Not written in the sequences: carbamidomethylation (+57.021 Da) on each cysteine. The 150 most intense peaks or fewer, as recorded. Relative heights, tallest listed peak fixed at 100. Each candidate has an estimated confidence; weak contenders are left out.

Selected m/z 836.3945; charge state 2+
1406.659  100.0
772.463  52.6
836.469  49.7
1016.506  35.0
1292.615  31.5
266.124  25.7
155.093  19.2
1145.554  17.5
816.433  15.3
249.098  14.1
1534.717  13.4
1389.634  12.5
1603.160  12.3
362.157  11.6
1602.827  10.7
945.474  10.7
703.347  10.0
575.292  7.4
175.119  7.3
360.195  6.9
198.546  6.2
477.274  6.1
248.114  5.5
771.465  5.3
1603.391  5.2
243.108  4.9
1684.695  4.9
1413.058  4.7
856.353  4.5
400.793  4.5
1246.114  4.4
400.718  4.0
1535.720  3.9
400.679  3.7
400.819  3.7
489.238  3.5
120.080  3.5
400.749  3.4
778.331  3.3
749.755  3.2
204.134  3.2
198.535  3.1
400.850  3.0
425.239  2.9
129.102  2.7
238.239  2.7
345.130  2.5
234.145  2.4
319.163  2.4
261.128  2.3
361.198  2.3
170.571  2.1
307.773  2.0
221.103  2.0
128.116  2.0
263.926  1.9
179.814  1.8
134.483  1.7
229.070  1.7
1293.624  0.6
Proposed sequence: HQNFEAEIQANQSR [99%]
Modifications: none; Explained intensity: 56%; Source protein: Spectrin alpha chain (A0A5K4F8H0); Organism: Schistosoma mansoni; Stretches of unproven order: A10-S13
Peak identities: immonium F = 120.080; y1 = 175.119; int QN = 243.108; b2-H2O = 248.114; b2-NH3 = 249.098; b2 = 266.124; b3-H2O = 362.157; y5 = 575.292; y6 = 703.347; y7 = 816.433; b7 = 856.353; y8 = 945.474; y9 = 1016.506; y10 = 1145.554; y11 = 1292.615; y11 iso1 = 1293.624; y12-NH3 = 1389.634; y12 = 1406.659; y13 = 1534.717; y13 iso1 = 1535.720

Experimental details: Origin (species): Schistosoma mansoni. The sample: material: esophageal fragment of adult worm; time: adult, 45 days after mouse infection. Proteins were cut into peptides with trypsin. The measurements were made on Q Exactive HF.